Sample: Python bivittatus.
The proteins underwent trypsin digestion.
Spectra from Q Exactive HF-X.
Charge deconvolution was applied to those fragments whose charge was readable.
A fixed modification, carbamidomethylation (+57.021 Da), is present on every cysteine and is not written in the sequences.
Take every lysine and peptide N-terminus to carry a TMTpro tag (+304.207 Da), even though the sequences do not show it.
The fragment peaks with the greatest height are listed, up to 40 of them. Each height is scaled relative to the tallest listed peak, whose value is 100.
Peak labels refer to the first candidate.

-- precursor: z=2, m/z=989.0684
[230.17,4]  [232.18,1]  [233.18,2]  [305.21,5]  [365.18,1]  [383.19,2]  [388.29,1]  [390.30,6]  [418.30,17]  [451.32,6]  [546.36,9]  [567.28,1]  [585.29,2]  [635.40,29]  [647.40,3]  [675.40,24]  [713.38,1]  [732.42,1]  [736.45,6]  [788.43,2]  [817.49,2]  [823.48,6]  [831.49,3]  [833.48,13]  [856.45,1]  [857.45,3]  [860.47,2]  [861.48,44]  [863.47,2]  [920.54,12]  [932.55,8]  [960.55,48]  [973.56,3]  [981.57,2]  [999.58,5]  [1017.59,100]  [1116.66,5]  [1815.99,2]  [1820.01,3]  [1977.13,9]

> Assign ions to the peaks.
305.21: cleaved tag
383.19: internal-PPST
390.30: a1
418.30: b1
451.32: y1
546.36: b2
567.28: internal-PPSTPS
635.40: y3
647.40: a3
675.40: b3
736.45: y4
823.48: y5
833.48: a4
861.48: b4
920.54: y6
932.55: a5
960.55: b5
999.58: y7-H2O
1017.59: y7
1116.66: y8
1977.13: precursor

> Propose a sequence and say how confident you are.
1. IQEWVPPSTPSK	almost certain, 99%